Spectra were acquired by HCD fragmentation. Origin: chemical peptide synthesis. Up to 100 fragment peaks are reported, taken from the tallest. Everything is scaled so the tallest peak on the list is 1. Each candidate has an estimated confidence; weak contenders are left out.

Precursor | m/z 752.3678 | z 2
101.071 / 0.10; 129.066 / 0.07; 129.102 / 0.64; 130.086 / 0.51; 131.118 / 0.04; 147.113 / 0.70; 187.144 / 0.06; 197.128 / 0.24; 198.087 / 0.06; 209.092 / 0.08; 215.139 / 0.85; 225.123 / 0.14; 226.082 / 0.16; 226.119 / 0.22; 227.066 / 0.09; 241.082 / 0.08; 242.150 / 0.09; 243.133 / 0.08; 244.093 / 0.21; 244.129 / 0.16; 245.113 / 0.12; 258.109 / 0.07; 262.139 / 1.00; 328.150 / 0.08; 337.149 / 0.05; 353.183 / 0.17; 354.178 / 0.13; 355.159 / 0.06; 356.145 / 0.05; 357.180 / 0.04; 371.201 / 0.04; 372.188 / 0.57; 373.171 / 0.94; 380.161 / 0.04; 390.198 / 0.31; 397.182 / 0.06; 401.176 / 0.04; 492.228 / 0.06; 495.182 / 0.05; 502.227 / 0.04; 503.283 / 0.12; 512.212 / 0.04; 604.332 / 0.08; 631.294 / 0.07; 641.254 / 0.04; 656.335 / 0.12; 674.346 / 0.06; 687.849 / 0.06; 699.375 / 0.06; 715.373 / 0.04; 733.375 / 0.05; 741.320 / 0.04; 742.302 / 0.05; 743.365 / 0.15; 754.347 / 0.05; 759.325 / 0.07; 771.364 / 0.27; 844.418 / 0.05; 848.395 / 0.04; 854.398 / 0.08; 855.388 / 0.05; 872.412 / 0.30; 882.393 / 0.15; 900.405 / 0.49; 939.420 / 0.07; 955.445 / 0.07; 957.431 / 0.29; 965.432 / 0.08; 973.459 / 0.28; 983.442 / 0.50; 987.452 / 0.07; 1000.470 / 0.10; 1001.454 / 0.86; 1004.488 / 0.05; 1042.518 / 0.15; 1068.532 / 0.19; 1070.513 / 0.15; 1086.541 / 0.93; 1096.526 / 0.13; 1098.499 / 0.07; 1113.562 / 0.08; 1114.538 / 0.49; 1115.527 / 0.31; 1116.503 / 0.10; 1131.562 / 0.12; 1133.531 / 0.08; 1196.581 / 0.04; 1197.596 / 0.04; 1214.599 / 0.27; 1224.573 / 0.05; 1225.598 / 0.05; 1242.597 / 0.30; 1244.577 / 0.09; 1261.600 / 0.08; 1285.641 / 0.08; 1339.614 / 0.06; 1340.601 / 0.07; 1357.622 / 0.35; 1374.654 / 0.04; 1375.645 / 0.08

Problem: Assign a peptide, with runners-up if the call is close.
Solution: EIQERDETIQDK
Reliability: confident, 99%

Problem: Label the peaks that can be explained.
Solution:
101.071: imm Q
129.102: y1-H2O
130.086: y1-NH3
147.113: y1
215.139: a2
225.123: b2-H2O
242.150: IQ internal
243.133: b2
244.093: QD internal
244.129: y2-H2O
245.113: y2-NH3
258.109: QE internal
262.139: y2
353.183: b3-H2O
372.188: y3-H2O
373.171: y3-NH3
390.198: y3
401.176: ERD internal
492.228: b8-H2O++
502.227: RDET internal
503.283: y4
604.332: y5
656.335: b5
687.849: y11++
733.375: y6
743.365: precursor-H2O++
771.364: b6
848.395: y7
872.412: a7
882.393: b7-H2O
900.405: b7
973.459: a8
983.442: b8-H2O
1001.454: b8
1004.488: y8
1086.541: a9
1096.526: b9-H2O
1114.538: b9
1115.527: y9-H2O
1133.531: y9
1214.599: a10
1224.573: b10-H2O
1242.597: b10
1244.577: y10-NH3
1261.600: y10
1339.614: b11-H2O
1340.601: b11-NH3
1357.622: b11

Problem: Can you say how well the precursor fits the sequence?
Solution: The m/z calculates to 752.3679, so the error is -0.1 ppm.

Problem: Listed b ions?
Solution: b2, b5, b6, b7, b8, b9, b10 and b11.